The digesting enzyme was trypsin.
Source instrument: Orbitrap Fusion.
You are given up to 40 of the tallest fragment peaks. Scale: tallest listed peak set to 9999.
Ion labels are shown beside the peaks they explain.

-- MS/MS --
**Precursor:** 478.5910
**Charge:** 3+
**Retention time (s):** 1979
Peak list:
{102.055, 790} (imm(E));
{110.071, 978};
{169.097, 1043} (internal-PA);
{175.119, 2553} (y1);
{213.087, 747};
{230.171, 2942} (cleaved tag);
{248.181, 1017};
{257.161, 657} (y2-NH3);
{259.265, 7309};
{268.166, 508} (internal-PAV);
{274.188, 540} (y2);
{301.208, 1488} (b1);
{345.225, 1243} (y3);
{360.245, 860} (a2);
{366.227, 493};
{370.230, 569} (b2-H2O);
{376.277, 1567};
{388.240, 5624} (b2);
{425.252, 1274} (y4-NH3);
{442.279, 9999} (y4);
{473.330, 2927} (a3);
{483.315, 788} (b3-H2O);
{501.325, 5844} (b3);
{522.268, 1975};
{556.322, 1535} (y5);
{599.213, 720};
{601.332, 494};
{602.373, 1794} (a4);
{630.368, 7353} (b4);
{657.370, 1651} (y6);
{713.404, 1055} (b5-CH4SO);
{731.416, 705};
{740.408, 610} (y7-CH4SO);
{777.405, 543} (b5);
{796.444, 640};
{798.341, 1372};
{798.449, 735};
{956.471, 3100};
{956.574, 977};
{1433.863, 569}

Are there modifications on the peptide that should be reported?
Reportable modification: yes; a TMT 6/10/11-plex tag on the N-terminus and oxidation on M5.

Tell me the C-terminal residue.
Residue: arginine (R).

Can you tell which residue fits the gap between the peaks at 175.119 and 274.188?
Gap 99.069: valine (V), residue mass 99.068.

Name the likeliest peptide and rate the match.
(+229.16)-ASLEM(+15.99)TNPAVR - near certain

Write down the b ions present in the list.
b1, b2, b3, b4 and b5.

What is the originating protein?
Spore coat protein F-like protein YhcQ (yhcQ, P54601), residues 143 to 153.

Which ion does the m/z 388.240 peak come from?
m/z 388.240 is assigned as b2, that is, the first 2 residues (AS), charge 1+.